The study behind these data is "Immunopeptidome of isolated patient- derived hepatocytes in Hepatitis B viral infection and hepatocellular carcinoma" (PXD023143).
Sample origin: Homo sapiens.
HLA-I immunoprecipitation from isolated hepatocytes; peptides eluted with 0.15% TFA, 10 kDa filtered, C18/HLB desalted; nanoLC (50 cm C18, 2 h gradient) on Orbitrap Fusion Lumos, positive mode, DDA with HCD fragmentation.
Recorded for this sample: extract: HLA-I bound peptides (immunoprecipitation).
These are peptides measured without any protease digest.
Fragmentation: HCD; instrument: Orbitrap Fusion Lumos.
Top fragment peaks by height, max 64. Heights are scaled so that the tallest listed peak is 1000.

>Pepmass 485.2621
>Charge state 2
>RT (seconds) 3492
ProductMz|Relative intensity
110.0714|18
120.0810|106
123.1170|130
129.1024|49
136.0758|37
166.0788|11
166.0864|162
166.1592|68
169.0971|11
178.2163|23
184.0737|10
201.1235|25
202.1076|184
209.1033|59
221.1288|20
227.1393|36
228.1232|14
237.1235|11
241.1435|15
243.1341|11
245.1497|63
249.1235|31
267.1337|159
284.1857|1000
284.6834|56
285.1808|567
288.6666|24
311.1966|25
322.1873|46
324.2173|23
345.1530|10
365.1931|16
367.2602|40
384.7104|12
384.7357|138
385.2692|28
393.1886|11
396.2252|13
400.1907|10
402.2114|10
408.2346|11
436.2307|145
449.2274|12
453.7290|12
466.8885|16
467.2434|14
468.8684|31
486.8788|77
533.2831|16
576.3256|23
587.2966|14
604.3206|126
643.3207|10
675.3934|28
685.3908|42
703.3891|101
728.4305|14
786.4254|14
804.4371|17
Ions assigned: [(166.0864, "y1"), (267.1337, "y2"), (209.1033, "b2"), (322.1873, "b3"), (436.2307, "b4"), (533.2831, "b5"), (604.3206, "b6"), (703.3891, "b7"), (804.4371, "b8"), (249.1235, "y2-H2O"), (587.2966, "b6-NH3"), (786.4254, "b8-H2O"), (408.2346, "a4"), (576.3256, "a6"), (675.3934, "a7"), (365.1931, "HLN internal"), (396.2252, "LNPA internal"), (110.0714, "Imm-H"), (120.0810, "Imm-F")]
Best match: AHLNPAVTF
Assignment confidence: 99%
Other possibilities: none found
Mods: none | Molecular formula: C45H68N12O12 | Mass error: +1.7 ppm | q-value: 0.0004 | Taxon: Homo sapiens | Observed mass: 968.510 Da